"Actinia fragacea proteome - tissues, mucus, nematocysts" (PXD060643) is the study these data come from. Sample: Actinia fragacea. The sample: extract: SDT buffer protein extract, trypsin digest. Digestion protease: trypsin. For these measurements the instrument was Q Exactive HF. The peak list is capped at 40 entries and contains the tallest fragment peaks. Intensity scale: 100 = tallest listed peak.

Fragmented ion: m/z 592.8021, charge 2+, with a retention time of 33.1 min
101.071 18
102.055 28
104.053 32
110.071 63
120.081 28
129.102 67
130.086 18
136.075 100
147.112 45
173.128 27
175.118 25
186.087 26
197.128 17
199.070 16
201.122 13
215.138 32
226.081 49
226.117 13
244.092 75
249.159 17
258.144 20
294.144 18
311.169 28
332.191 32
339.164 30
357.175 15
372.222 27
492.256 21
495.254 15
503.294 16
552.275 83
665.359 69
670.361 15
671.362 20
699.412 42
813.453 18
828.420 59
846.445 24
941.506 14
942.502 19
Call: ENIYIGYGQK
How sure: 99%
Modifications: none
Molecular formula: C54H81N13O17
Theoretical neutral mass: 1183.5873 Da
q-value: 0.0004
Residues the ladder does not order: E1-N2, G8-Q9
Fragment assignments: imm(Q) at 101.071, a1 at 102.055, y1-18 at 129.102, y1-17 at 130.086, imm(Y) at 136.075, y1 at 147.112, int. GQ at 186.087, b2-18 at 226.081, b2 at 244.092, y2-17 at 258.144, y3 at 332.191, b3-18 at 339.164, b3 at 357.175, y4 at 495.254, y5 at 552.275, y6 at 665.359, y7 at 828.420, y8 at 941.506